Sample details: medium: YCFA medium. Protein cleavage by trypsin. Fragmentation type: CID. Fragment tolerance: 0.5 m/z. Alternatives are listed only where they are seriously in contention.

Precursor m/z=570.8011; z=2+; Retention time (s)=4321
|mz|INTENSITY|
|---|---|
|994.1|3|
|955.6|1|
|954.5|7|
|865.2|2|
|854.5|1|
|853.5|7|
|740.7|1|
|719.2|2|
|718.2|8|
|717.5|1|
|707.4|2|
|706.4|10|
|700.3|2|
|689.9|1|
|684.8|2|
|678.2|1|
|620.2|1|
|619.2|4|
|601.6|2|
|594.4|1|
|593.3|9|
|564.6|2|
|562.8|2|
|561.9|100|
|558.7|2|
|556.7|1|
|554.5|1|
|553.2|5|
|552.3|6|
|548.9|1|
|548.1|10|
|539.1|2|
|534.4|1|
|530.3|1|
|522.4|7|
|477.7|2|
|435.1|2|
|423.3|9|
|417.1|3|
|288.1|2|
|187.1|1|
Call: DATFIAVFEK (0.99)
Protein's organism: Butyrivibrio fibrisolvens
Precursor neutral mass: 1139.588 Da
Order not fixed by the main ion series: D1-A2, F8-K10
Fragment assignments: b4-H2O (417.1) | y3 (423.3) | b4 (435.1) | y4 (522.4) | b5 (548.1) | parent-H2O(2+) (561.9) | y5 (593.3) | y5 iso1 (594.4) | b6 (619.2) | b6 iso1 (620.2) | y6 (706.4) | y6 iso1 (707.4) | b7 (718.2) | b7 iso1 (719.2) | y7 (853.5) | y7 iso1 (854.5) | y8 (954.5) | y8 iso1 (955.6)